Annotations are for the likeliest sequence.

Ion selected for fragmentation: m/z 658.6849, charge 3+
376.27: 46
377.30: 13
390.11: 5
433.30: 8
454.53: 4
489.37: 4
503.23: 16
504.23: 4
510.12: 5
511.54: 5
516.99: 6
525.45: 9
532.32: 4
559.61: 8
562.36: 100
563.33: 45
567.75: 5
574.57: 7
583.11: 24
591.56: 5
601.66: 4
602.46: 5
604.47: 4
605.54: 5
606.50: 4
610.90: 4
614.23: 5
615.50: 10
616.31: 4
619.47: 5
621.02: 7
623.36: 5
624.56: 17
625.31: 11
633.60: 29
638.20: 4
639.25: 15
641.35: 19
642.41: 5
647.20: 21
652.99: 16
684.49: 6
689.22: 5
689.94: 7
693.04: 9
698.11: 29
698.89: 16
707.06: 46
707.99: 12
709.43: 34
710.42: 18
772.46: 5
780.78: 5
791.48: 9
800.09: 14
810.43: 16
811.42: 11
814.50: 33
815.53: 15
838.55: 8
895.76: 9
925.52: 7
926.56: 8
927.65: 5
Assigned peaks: y1 +K[TMT6plex] 376.27; y2 +W 562.36; y3 +F 709.43; y4 +T 810.43; y5 +D 925.52; y10++ 895.76; b5 772.46; b7++ +YN 525.45; b8++ +D 583.11; b9++ +T 633.60; b10++ +F 707.06; b11++ +W 800.09; precursor-H2O+++ 652.99; y1 13C 377.30; y2 13C 563.33; y3 13C 710.42
Assignment: IADDK[TMT6plex]YNDTFWK[TMT6plex] - 0.99
Error: +1.4 ppm; Share of listed intensity explained: 51%; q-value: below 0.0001; Species: Homo sapiens; Observed mass: 1973.033 Da

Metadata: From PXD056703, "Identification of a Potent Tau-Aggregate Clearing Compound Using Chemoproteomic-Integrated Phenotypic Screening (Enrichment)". Sample organism: Homo sapiens. Enzymatic digestion was performed using trypsin. Instrument and fragmentation method: Orbitrap Fusion Lumos, CID. Fragments were measured at unit resolution, so match them within 0.5 m/z.